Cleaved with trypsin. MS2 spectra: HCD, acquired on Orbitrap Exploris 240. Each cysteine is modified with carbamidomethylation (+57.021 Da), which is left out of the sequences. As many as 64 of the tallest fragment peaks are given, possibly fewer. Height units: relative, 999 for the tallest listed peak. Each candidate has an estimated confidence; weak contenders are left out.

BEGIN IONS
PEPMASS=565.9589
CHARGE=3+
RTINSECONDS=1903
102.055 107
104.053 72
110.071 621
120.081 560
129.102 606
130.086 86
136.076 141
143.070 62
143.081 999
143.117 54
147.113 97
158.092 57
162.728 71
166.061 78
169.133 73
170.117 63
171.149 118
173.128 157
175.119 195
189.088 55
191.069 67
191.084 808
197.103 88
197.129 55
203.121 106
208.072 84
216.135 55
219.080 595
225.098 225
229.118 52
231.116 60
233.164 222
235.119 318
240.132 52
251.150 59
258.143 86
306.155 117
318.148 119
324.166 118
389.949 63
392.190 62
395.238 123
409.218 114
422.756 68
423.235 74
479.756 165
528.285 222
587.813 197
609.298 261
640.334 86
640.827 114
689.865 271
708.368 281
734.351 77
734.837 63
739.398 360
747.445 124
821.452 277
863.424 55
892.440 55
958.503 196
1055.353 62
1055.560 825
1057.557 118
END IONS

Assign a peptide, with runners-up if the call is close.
{"SMVVSHPHLVAEAYR": "near certain, 99%"}

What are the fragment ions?
175.119: y1
409.218: y3
609.298: y5
708.368: y6
821.452: y7
958.503: y8
479.756: y8^2+
1055.560: y9
528.285: y9^2+
640.334: y11^2+
689.865: y12^2+
739.398: y13^2+
219.080: b2
318.148: b3
158.092: y1-NH3
392.190: y3-NH3
587.813: y10-H2O^2+
191.084: a2
197.103: int. SH-CO
203.121: int. MV-CO
225.098: int. SH
231.116: int. MV
235.119: int. HP
251.150: int. HL
306.155: int. VSH-H2O
324.166: int. VSH
423.235: int. VVSH
102.055: immonium E
104.053: immonium M
110.071: immonium H
136.076: immonium Y

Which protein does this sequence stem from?
Speckle-type POZ protein (SPOP, O43791), residues 340 to 354.

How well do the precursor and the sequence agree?
Taking 565.9594 as the calculated m/z, the error equals -0.8 ppm.

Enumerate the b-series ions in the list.
b2 and b3.